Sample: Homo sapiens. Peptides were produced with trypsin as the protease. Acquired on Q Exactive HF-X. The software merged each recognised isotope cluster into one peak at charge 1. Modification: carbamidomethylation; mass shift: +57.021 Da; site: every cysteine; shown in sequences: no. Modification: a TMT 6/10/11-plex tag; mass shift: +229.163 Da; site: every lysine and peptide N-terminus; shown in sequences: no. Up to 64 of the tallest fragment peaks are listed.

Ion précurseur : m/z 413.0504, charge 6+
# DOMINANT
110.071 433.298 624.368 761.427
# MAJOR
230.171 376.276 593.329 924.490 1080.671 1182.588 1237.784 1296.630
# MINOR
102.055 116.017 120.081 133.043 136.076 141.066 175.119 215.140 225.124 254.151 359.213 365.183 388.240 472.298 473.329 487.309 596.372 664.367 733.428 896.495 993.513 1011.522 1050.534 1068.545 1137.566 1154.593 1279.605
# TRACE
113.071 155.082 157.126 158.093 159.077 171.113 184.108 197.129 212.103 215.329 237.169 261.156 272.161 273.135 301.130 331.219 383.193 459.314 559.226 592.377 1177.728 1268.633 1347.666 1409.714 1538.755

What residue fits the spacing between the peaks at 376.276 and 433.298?
The spacing of 57.022 matches glycine (G), whose residue mass is 57.021.

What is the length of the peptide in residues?
19 residues.

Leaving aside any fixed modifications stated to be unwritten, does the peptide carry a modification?
No, none.

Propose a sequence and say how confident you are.
  TGVHHYSGNNIELGTACGK - 0.99

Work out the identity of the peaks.
102.055 (imm E) | 110.071 (imm H) | 133.043 (imm C(cam)) | 136.076 (imm Y) | 141.066 (int(GT-18)) | 159.077 (int(GT)) | 171.113 (int(LG)) | 230.171 (whole tag) | 254.151 (int(LGT-18)) | 272.161 (int(LGT)) | 273.135 (int(HY-28)) | 301.130 (int(HY)) | 331.219 (b1) | 376.276 (y1) | 388.240 (b2) | 433.298 (y2) | 459.314 (a3) | 487.309 (b3) | 593.329 (y3) | 596.372 (a4) | 624.368 (b4) | 664.367 (y4) | 733.428 (a5) | 761.427 (b5) | 896.495 (a6) | 924.490 (b6) | 993.513 (b7-18) | 1011.522 (b7) | 1050.534 (b8-18) | 1068.545 (b8) | 1154.593 (a9) | 1182.588 (b9) | 1268.633 (a10) | 1279.605 (b10-17) | 1296.630 (b10) | 1409.714 (b11) | 1538.755 (b12)

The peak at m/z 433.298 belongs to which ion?
The peak at m/z 433.298 belongs to y2, i.e. the last 2 residues (GK), charge 1+.

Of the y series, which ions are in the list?
y1, y2, y3 and y4.

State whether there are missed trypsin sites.
None present.

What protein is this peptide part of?
Large ribosomal subunit protein eL30 (RPL30, P62888), residues 69 to 87.